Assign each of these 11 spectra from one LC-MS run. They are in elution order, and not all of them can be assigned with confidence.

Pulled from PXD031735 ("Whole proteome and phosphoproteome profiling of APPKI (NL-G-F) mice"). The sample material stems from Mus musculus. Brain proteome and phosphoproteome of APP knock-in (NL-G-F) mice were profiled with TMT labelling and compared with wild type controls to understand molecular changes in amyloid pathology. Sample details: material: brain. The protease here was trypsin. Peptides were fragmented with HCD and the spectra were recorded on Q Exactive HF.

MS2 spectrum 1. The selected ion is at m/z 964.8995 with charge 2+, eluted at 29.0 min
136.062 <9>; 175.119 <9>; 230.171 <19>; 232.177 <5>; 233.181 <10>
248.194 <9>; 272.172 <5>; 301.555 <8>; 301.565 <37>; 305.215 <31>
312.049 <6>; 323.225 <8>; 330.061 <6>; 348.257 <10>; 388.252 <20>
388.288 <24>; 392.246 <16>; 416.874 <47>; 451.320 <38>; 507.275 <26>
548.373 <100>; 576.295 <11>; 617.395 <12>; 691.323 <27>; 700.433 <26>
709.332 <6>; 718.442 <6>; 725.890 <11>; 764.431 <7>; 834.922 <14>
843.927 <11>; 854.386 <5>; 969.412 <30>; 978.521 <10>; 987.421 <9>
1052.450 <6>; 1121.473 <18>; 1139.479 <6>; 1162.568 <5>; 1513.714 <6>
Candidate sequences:
- (+304.21)-SDS(+79.97)DYDM(+15.99)S(+79.97)PK(+304.21) (0.99)
Species: Mus musculus
Stretches of unproven order: S3-S8
Marked peaks:
548.373,y2
451.320,y1
305.215,tag ion
969.412,b6-H3PO4
691.323,b4-H3PO4
507.275,b2
392.246,b1
617.395,y3-H3PO4
576.295,b3-H3PO4
764.431,y4-H3PO4
854.386,b5-H3PO4

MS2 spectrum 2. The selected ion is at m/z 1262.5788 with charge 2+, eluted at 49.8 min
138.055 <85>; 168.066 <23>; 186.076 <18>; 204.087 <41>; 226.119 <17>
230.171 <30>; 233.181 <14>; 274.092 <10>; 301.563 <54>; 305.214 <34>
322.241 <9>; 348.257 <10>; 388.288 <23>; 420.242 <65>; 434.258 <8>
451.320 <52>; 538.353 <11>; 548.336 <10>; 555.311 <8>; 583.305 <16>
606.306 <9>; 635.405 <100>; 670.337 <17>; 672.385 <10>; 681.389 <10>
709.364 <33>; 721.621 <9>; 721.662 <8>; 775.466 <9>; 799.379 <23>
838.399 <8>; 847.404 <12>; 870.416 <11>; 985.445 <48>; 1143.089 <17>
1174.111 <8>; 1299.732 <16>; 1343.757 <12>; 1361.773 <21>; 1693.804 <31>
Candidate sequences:
- (+304.21)-DYSEADGLS(+79.97)ERTT(+79.97)PSK(+304.21) (0.55)
- (+304.21)-DYSEADGLSERT(+79.97)T(+79.97)PSK(+304.21) (0.30)
- (+304.21)-DYSEADGLS(+79.97)ERT(+79.97)TPSK(+304.21) (0.15)
The peaks do not settle the modification site.
Species: Mus musculus
Marked peaks (first sequence):
635.405,y3
420.242,b1
451.320,y1
985.445,b6
305.214,tag ion
799.379,b4
670.337,b3
583.305,b2
538.353,y2
870.416,b5
555.311,a2

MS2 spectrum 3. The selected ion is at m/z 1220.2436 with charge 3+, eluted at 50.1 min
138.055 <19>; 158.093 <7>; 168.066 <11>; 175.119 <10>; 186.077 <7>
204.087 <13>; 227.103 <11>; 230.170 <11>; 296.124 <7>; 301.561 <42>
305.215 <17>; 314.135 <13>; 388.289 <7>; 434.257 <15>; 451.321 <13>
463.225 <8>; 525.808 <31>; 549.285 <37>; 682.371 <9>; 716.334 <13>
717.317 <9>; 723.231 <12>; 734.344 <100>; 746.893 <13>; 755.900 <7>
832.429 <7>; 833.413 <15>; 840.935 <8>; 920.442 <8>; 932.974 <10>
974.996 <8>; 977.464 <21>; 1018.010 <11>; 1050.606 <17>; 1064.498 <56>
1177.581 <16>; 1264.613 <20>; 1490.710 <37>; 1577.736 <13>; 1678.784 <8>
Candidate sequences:
- (+304.21)-EDK(+304.21)S(+79.97)PSEESTTTTSPESISGSVPSSGSSGR (0.98)
Species: Mus musculus
Stretches of unproven order: K3-T12, P15-E16, P23-S25, G26-G29
Marked peaks:
734.344,y8
1064.498,y12
1490.710,y16
549.285,b2
525.808,b4-H3PO4(2+)
977.464,y11
1264.613,y14
305.215,tag ion
1050.606,b4-H3PO4
1177.581,y13
833.413,y9
434.257,b1
1577.736,y17
716.334,y8-H2O
314.135,internal-PSE
746.893,b8-H3PO4(2+)
227.103,internal-PE
175.119,y1
717.317,y8-NH3
682.371,b7-H3PO4(2+)
920.442,y10
463.225,y5
840.935,b10-H3PO4(2+)
1678.784,y18
158.093,y1-NH3
296.124,internal-PSE-H2O

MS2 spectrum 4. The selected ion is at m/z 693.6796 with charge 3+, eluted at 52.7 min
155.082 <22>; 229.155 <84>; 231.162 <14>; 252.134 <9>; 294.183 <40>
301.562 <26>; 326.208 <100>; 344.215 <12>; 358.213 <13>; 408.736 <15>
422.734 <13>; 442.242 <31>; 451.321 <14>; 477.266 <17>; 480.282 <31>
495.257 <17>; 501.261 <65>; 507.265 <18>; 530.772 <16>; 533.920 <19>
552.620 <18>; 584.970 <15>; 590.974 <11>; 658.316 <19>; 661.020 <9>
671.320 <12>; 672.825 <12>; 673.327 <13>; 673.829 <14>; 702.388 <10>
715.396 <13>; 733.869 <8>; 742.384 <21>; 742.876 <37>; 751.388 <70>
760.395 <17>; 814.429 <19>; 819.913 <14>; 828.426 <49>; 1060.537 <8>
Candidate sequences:
- (+304.21)-RGS(+79.97)QESELRGDPGPPL (0.99)
Species: Mus musculus
Stretches of unproven order: G2-D11, P12-G13, P15-L16
Marked peaks:
326.208,y3
229.155,y2
751.388,b11-H3PO4(2+)
828.426,b13-H3PO4(2+)
294.183,b3-H3PO4(2+)
442.242,internal-LRGD
480.282,y5
155.082,internal-PG
530.772,b7-H3PO4(2+)
231.162,b1(2+)
358.213,b4-H3PO4(2+)
422.734,b5-H3PO4(2+)
252.134,internal-PGP
661.020,parent-H3PO4(3+)
1060.537,b7-H3PO4

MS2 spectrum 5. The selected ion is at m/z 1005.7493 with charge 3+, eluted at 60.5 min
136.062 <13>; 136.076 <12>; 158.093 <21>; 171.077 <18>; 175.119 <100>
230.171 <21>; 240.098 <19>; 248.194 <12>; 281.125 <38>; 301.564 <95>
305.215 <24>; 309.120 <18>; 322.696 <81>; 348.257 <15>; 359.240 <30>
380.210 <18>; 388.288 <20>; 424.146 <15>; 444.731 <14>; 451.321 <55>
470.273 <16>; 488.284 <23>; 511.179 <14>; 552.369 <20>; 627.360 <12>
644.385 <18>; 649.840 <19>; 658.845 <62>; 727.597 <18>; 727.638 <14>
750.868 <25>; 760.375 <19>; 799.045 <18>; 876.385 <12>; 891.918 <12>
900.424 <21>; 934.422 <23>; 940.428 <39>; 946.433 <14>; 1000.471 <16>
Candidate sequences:
- (+42.01)-AGS(+79.97)ADSYTSRPSDS(+79.97)DVSLEEDREAIR (0.35)
- (+42.01)-AGS(+79.97)ADSYTSRPSDSDVS(+79.97)LEEDREAIR (0.15)
- (+42.01)-AGSADS(+79.97)YTSRPSDS(+79.97)DVSLEEDREAIR (0.10)
- (+42.01)-AGSADSYTS(+79.97)RPSDS(+79.97)DVSLEEDREAIR (0.05)
The peaks do not settle the modification site.
Marked peaks (first sequence):
175.119,y1
322.696,y5(2+)
658.845,y11(2+)
359.240,y3
750.868,y13-H3PO4(2+)
488.284,y4
158.093,y1-NH3
900.424,y16-H3PO4(2+)
240.098,b3-H3PO4
649.840,y11-H2O(2+)
644.385,y5
380.210,y6(2+)
171.077,b2
1000.471,y8-NH3
470.273,y4-H2O
444.731,y7(2+)
627.360,y5-NH3
136.076,imm(Y)

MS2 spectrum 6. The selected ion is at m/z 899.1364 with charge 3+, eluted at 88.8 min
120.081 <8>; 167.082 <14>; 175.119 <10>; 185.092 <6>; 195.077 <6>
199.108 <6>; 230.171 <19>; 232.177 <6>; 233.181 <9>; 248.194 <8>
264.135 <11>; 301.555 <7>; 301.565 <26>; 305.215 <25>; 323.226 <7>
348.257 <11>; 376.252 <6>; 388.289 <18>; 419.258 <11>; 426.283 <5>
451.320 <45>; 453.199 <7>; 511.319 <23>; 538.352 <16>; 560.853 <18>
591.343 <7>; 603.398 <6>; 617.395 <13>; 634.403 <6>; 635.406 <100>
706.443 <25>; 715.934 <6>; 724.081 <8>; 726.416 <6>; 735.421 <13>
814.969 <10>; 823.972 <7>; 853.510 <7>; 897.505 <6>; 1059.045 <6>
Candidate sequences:
- (+304.21)-NK(+304.21)TS(+79.97)VISQS(+79.97)EFAPSK(+304.21) (0.40)
- (+304.21)-NK(+304.21)TS(+79.97)VIS(+79.97)QSEFAPSK(+304.21) (0.35)
- (+304.21)-NK(+304.21)T(+79.97)SVISQS(+79.97)EFAPSK(+304.21) (0.10)
- (+304.21)-NK(+304.21)T(+79.97)SVIS(+79.97)QSEFAPSK(+304.21) (0.10)
The peaks do not settle the modification site.
Species: Mus musculus
Marked peaks (first sequence):
635.406,y3
451.320,y1
706.443,y4
305.215,tag ion
511.319,b4-H3PO4(2+)
560.853,b5-H3PO4(2+)
538.352,y2
167.082,internal-PS-H2O
617.395,y3-H2O
419.258,b1
120.081,imm(F)
853.510,y5
185.092,internal-PS
426.283,b2(2+)

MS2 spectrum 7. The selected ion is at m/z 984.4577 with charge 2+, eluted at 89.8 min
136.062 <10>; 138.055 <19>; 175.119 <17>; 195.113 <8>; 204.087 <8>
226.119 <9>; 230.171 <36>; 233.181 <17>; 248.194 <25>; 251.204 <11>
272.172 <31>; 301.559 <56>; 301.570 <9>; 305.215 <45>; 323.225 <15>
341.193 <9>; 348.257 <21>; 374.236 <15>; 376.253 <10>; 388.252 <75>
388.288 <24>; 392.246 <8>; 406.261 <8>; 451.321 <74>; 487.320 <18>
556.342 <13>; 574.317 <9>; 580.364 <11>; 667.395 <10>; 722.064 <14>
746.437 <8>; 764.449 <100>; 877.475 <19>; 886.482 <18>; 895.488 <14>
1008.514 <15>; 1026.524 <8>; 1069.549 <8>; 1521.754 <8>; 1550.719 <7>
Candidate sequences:
- (+304.21)-T(+79.97)VS(+79.97)FSSMPSEK(+304.21) (0.85)
Species: Mus musculus
Stretches of unproven order: T1-F4
Marked peaks:
764.449,y4
451.321,y1
305.215,tag ion
877.475,y5-H2O
487.320,b2-H3PO4
895.488,y5
580.364,y2
667.395,y3
746.437,y4-H2O
1069.549,y7

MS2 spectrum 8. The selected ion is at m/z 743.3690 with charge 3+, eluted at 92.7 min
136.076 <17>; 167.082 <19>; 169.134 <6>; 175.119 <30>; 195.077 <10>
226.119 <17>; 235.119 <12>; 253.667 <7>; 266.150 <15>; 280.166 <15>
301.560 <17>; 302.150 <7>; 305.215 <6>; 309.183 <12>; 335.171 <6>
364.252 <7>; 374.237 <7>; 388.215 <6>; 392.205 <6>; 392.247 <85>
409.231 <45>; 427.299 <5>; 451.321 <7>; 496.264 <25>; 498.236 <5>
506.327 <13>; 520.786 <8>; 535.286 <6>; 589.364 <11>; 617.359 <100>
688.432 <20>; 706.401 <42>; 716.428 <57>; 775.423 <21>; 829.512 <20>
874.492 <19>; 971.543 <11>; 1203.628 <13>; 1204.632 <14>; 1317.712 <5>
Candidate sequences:
- (+304.21)-SPQVLYS(+79.97)PVS(+79.97)PLSPHR (0.85)
- (+304.21)-SPQVLY(+79.97)SPVS(+79.97)PLSPHR (0.15)
The peaks do not settle the modification site.
Species: Mus musculus
Stretches of unproven order: P2-Q3, Y6-S10, P11-L12, P14-H15
Marked peaks (first sequence):
617.359,b3
392.247,b1
716.428,b4
409.231,y3
706.401,y6
175.119,y1
496.264,y4
775.423,y7-H3PO4
829.512,b5
688.432,a4
874.492,y8-H3PO4
226.119,internal-PQ
136.076,imm(Y)
235.119,internal-PH
971.543,y9-H3PO4
589.364,a3
364.252,a1
388.215,y7-H3PO4(2+)
305.215,tag ion
392.205,y3-NH3

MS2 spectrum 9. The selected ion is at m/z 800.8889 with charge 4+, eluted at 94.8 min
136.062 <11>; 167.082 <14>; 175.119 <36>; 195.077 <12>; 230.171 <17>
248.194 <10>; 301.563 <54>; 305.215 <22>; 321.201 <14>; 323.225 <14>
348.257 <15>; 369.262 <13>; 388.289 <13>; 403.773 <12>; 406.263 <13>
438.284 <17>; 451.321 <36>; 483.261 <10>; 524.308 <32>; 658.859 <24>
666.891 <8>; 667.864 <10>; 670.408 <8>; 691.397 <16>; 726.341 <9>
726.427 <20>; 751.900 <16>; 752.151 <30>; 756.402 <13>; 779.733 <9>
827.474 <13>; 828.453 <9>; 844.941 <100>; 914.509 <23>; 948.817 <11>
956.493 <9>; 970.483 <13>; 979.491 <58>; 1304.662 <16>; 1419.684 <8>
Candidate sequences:
- (+304.21)-K(+304.21)S(+79.97)S(+79.97)GDGPDLRDNFESTGPLANVR (0.90)
Species: Mus musculus
Stretches of unproven order: S2-D5, G6-D8, L9-R10, N12-E14, G17-V22
Marked peaks:
844.941,y15(2+)
979.491,y18(2+)
175.119,y1
914.509,y9
305.215,tag ion
726.427,y7
1304.662,y12
970.483,y18-H2O(2+)
369.262,b1(2+)
827.474,y8
403.773,b2-H3PO4(2+)
1419.684,y13

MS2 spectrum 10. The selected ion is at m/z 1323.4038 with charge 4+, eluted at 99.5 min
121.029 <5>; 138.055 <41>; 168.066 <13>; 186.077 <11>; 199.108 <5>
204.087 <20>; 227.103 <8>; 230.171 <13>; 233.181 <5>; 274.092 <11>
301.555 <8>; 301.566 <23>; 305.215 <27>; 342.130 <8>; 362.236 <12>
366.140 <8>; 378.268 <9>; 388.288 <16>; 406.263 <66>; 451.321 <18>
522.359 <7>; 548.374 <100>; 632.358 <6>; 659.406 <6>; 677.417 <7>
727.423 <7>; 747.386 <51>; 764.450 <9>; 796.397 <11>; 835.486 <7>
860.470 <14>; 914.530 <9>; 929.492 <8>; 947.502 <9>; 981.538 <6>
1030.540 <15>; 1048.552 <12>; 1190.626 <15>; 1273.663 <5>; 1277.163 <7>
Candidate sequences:
- (+304.21)-TPEDISTPPEGTK(+304.21)PC(+57.02)LQT(+79.97)PVTSERGS(+79.97)PIVQEPEEASEPK(+304.21) (0.40)
- (+304.21)-TPEDISTPPEGTK(+304.21)PC(+57.02)LQTPVTS(+79.97)ERGS(+79.97)PIVQEPEEASEPK(+304.21) (0.15)
- (+304.21)-TPEDISTPPEGTK(+304.21)PC(+57.02)LQT(+79.97)PVTS(+79.97)ERGSPIVQEPEEASEPK(+304.21) (0.10)
- (+304.21)-TPEDISTPPEGTK(+304.21)PC(+57.02)LQTPVT(+79.97)SERGS(+79.97)PIVQEPEEASEPK(+304.21) (0.10)
The peaks do not settle the modification site.
Marked peaks (first sequence):
548.374,y2
406.263,b1
747.386,b4
305.215,tag ion
451.321,y1
1190.626,y8
1030.540,b7-H2O
860.470,b5
1048.552,b7
378.268,a1
914.530,internal-PPEGTK(+304.21)
947.502,b6
764.450,y4
227.103,internal-PE
929.492,b6-H2O
342.130,internal-PED
835.486,y5
677.417,y3
659.406,y3-H2O
632.358,b3
981.538,b13(2+)
199.108,internal-TP

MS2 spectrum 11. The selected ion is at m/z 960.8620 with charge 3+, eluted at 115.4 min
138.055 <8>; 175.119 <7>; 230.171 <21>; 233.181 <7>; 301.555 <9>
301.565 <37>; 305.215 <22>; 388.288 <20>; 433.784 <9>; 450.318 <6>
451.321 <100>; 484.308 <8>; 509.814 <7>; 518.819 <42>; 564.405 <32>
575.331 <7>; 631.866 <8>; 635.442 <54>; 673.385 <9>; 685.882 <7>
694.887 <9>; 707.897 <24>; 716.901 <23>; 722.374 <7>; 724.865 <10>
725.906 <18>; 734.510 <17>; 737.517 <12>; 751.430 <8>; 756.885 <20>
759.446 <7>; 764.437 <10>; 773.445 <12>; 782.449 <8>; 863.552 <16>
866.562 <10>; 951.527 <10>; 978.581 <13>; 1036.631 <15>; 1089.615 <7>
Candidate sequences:
- (+304.21)-K(+304.21)ETS(+79.97)PETSLIQDEVALK(+304.21) (0.98)
Species: Mus musculus
Stretches of unproven order: S4-Q11
Marked peaks:
451.321,y1
635.442,y3
518.819,b4-H3PO4(2+)
564.405,y2
305.215,tag ion
725.906,b8-H3PO4(2+)
734.510,y4
863.552,y5
1036.631,b4-H3PO4
978.581,y6
737.517,b1
866.562,b2
433.784,b2(2+)
484.308,b3(2+)
631.866,b6-H3PO4(2+)
782.449,b9-H3PO4(2+)
1089.615,y7-NH3
722.374,b7-H2O(2+)